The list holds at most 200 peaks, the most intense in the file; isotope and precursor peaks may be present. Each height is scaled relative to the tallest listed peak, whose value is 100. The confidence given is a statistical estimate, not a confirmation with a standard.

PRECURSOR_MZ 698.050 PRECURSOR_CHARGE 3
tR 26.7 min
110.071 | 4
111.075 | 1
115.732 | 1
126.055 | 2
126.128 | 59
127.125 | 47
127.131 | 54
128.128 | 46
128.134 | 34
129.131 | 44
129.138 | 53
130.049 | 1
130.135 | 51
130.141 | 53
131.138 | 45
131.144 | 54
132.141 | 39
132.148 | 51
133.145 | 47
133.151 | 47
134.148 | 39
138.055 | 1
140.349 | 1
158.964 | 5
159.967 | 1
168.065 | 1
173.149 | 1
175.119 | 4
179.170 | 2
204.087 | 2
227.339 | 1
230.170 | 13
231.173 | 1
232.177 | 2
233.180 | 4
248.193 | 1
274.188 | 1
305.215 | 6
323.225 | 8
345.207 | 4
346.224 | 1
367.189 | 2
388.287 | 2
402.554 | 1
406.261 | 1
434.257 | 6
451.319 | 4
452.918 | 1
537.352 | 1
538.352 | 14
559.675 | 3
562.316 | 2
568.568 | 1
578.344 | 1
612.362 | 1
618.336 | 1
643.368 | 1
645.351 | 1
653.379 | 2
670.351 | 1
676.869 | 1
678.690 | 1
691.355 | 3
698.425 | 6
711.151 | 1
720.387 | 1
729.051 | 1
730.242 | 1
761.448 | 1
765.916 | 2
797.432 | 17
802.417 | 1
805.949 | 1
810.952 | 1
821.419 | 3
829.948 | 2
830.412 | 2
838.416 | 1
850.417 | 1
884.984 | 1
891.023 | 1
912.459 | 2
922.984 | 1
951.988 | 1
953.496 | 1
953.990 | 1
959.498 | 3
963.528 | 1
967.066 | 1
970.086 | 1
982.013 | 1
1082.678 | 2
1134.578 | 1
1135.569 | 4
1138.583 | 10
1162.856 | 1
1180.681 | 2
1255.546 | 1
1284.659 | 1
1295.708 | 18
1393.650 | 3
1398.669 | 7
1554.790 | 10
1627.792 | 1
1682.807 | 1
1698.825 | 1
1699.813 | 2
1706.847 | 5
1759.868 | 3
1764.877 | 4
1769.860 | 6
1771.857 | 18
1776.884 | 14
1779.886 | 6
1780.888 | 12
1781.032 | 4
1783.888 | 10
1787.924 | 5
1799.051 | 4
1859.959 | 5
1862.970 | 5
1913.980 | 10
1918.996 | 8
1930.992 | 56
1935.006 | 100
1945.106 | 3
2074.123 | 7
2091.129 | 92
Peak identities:
451.32 y_1 +K[TMTpro]
538.35 y_2 +S
653.38 y_3 +D
797.43 y_5 +GS
912.46 y_6 +D
765.92 y_9++ +EK[TMTpro]G
829.95 y_10++ +Q
434.26 b_1 +[TMTpro]-E
562.32 b_2 +Q
691.36 b_3 +E
1180.68 b_5 +K[TMTpro]G
1295.71 b_6 +D
676.87 b_7++ +G
720.39 b_8++ +S
1554.79 b_9 +D
821.42 b_10++ +S
406.26 a_1
305.22 intact tag
126.13 reporter ion
127.13 reporter ion
127.13 reporter ion
128.13 reporter ion
128.13 reporter ion
129.13 reporter ion
129.14 reporter ion
130.14 reporter ion
130.14 reporter ion
131.14 reporter ion
131.14 reporter ion
132.14 reporter ion
132.15 reporter ion
133.15 reporter ion
133.15 reporter ion
134.15 reporter ion
Sequence: [TMTpro]-EQEK[TMTpro]GDGSDSK[TMTpro] (confidence 0.99)
Mods: a TMTpro tag on the N-terminus, a TMTpro tag on K4 and a TMTpro tag on K11
Elemental formula: C69[13C]21H149N17[15N]6O32
Intensity explained: 62%
Cleavages seen: 9 of 10
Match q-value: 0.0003

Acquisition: The sample comes from Rattus norvegicus. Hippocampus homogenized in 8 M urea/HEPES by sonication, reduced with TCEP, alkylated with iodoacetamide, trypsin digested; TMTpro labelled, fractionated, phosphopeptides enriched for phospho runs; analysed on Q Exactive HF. Recorded for this sample: material: hippocampus; time: young adult (8 weeks old at start); tmt mix: ethanol gavage and water gavage rats; fraction: 18. The peptides come from proteins digested with trypsin. Run on Q Exactive HF.